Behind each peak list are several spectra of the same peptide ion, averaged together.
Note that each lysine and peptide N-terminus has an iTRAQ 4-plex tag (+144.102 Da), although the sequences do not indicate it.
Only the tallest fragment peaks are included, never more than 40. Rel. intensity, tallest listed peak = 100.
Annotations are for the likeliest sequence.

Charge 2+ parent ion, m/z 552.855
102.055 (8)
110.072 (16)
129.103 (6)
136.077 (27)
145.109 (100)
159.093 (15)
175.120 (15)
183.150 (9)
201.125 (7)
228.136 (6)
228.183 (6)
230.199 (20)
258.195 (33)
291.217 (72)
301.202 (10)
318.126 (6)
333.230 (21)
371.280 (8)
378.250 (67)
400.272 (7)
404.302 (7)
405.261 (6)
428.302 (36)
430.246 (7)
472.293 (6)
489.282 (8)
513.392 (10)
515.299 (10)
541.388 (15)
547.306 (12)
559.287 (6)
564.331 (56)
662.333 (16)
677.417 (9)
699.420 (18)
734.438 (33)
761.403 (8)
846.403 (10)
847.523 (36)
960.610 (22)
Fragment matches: 145.11 [intact tag], 291.22 [y1], 378.25 [y2], 564.33 [y3], 428.30 [b3], 847.52 [y6], 734.44 [y5], 258.20 [b1], 230.20 [a1], 541.39 [b4], 159.09 [W immonium], 547.31 [y3-NH3], 513.39 [a4], 677.42 [y4], 371.28 [b2]
Potential peptides:
1. ILGIWSK (confidence 0.99)
Molecular formula: C48[13C]6H89N11[15N]2O11 | Calculated mass: 1103.6947 Da | Bond coverage: 6 of 6 | Order not fixed by the main ion series: none

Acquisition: The sample material stems from Plasmodium falciparum. Peptides were fragmented with HCD.